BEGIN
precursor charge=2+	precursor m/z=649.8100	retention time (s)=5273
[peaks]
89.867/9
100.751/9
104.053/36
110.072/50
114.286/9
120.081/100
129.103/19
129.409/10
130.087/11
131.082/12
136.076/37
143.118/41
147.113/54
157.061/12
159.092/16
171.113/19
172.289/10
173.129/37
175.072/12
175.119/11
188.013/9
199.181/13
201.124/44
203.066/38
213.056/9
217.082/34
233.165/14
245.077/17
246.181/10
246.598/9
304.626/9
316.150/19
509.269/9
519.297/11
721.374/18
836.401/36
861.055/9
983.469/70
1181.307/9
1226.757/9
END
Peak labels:
147.113  y1 +K
246.181  y2 +V
519.297  y4 +C[Carbamidomethyl]L
721.374  y6 +AM
836.401  y7 +D
983.469  y8 +F
203.066  b2 +SD
316.150  b3 +I
129.103  y1-H2O
130.087  y1-NH3
175.072  a2
104.053  Imm-M
120.081  Imm-F
Plausible peptides:
1. SDIFDAMC[Carbamidomethyl]LVK (firm, 99%)
PTMs: carbamidomethylation on C8 | Calculated monoisotopic mass: 1297.6046 Da | Precursor mass error: +0.6 ppm | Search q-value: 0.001 | Precursor neutral mass: 1297.605 Da

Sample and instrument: The protease used was trypsin. The instrument used was Q Exactive.